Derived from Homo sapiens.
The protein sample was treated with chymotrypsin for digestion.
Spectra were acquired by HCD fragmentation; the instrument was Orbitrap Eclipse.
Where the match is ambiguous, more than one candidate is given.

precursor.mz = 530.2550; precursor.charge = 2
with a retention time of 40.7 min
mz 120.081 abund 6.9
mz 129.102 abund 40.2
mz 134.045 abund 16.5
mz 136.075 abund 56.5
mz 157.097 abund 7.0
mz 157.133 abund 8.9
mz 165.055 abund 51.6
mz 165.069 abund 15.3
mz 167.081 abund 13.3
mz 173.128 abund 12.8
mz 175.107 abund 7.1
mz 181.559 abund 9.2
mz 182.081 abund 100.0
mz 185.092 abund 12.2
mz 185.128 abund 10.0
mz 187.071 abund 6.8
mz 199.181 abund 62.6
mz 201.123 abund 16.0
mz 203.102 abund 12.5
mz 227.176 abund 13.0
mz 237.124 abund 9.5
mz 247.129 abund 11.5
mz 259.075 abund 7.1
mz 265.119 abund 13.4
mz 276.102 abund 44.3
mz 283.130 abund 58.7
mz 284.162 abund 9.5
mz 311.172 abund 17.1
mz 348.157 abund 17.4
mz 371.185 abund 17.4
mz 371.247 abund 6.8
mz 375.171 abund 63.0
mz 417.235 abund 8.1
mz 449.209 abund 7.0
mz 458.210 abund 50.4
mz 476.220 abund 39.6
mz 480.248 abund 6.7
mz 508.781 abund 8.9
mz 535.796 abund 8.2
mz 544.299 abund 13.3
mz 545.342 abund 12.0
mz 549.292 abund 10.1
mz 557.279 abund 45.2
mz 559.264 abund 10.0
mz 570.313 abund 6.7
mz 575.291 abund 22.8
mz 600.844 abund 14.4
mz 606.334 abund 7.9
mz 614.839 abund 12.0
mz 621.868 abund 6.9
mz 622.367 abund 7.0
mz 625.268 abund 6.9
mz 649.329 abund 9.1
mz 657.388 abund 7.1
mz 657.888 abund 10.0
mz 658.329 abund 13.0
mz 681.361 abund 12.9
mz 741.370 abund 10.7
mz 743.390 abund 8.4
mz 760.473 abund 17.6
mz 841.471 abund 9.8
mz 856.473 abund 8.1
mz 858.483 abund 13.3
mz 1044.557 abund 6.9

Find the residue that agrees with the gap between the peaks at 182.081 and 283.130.
Subtraction gives 101.049, which matches the residue mass of threonine (T) (101.048).

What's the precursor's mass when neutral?
1058.495 Da, the result of (m/z minus 1.00728) times 2.

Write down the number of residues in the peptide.
9 residues in total.

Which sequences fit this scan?
M[Oxidation]QVTVTTTY - firm, 99%

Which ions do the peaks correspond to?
{"Imm-Y": 136.075, "int. VT-CO": 173.128, "int. TT-CO": 175.107, "y1": 182.081, "int. TT-H2O": 185.092, "int. VT": 201.123, "int. TT": 203.102, "b2-NH3": 259.075, "y2-H2O": 265.119, "b2": 276.102, "y2": 283.130, "b3-CH4SO": 311.172, "b3": 375.171, "b4-H2O": 458.210, "b4": 476.220, "b5-H2O": 557.279, "b5": 575.291, "b6-H2O": 658.329}

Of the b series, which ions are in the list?
b2, b3, b4 and b5.

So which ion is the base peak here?
It is y1 at m/z 182.081: the last residue (Y), charge 1+.